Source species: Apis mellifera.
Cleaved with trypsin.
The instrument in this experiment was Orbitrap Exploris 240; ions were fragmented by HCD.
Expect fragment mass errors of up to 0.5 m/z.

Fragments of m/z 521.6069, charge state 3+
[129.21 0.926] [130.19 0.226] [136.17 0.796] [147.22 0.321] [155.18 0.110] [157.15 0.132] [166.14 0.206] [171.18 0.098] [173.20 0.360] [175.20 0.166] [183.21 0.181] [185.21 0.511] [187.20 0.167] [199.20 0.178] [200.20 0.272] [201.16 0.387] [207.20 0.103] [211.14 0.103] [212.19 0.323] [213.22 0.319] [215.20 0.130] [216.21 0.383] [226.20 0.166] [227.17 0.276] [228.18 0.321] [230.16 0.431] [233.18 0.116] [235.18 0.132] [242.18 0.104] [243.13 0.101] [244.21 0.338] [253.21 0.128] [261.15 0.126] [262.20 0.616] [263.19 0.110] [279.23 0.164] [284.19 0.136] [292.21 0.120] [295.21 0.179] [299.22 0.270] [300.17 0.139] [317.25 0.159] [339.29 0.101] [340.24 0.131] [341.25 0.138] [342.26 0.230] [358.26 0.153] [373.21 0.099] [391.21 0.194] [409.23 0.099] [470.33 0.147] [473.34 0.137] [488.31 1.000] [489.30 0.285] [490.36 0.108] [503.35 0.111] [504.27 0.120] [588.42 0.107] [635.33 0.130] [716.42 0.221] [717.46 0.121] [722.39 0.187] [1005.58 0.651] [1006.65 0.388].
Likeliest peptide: ISQTKPSVSFPEDK
Posterior probability: 99%
Not ruled out: none in contention
Explained intensity: 39%
Bond coverage: 8 of 13
Protein's organism: Apis mellifera
Cleavage: one end was not made by the enzyme
Order not fixed by the main ion series: I1-S2, Q3-K5, P6-V8
Fragment annotation: y1 = 147.22, y2 = 262.20, y3 = 391.21, y4 = 488.31, y5 = 635.33, y6 = 722.39, y9 = 1005.58, y9 2+ = 503.35, b2 = 201.16, y1-H2O = 129.21, y3-H2O = 373.21, y4-H2O = 470.33, b2-H2O = 183.21, a2 = 173.20, y4 13C = 489.30, y9 13C = 1006.65